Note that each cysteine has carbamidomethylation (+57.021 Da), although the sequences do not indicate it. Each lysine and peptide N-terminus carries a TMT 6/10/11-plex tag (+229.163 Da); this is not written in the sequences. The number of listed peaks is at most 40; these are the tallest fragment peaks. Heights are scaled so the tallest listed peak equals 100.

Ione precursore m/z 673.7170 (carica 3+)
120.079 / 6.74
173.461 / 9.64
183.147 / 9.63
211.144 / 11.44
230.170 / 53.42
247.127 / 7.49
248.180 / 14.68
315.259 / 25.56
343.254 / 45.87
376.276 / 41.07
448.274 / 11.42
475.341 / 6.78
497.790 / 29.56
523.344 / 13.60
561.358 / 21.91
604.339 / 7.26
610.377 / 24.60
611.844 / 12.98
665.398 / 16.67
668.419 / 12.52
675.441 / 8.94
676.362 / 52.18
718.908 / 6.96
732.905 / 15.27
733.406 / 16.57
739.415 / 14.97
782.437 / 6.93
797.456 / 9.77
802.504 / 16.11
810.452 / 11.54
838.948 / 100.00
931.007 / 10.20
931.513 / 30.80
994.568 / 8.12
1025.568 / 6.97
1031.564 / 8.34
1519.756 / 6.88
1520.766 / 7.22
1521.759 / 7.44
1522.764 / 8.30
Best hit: IPLDEVEPASEIVK and a sodium ion in place of a proton (+21.982 Da), position not fixed by the fragments 0.40
What each peak is:
120.079 / 6.74 (none)
173.461 / 9.64 (none)
183.147 / 9.63 (int. PL-CO)
211.144 / 11.44 (int. PL)
230.170 / 53.42 (whole tag)
247.127 / 7.49 (none)
248.180 / 14.68 (none)
315.259 / 25.56 (a1)
343.254 / 45.87 (b1)
376.276 / 41.07 (y1)
448.274 / 11.42 (none)
475.341 / 6.78 (y2)
497.790 / 29.56 (y7++)
523.344 / 13.60 (none)
561.358 / 21.91 (none)
604.339 / 7.26 (none)
610.377 / 24.60 (none)
611.844 / 12.98 (y9++)
665.398 / 16.67 (none)
668.419 / 12.52 (b4)
675.441 / 8.94 (none)
676.362 / 52.18 (y10++)
718.908 / 6.96 (none)
732.905 / 15.27 (none)
733.406 / 16.57 (none)
739.415 / 14.97 (none)
782.437 / 6.93 (none)
797.456 / 9.77 (b5)
802.504 / 16.11 (none)
810.452 / 11.54 (none)
838.948 / 100.00 (y13++)
931.007 / 10.20 (none)
931.513 / 30.80 (none)
994.568 / 8.12 (y7)
1025.568 / 6.97 (b7)
1031.564 / 8.34 (none)
1519.756 / 6.88 (none)
1520.766 / 7.22 (none)
1521.759 / 7.44 (none)
1522.764 / 8.30 (none)

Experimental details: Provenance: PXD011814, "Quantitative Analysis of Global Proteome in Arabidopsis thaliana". The material is from Arabidopsis thaliana. Recorded for this sample: material: seedling. The digestion used trypsin. The instrument was Q Exactive, and the fragmentation method was HCD.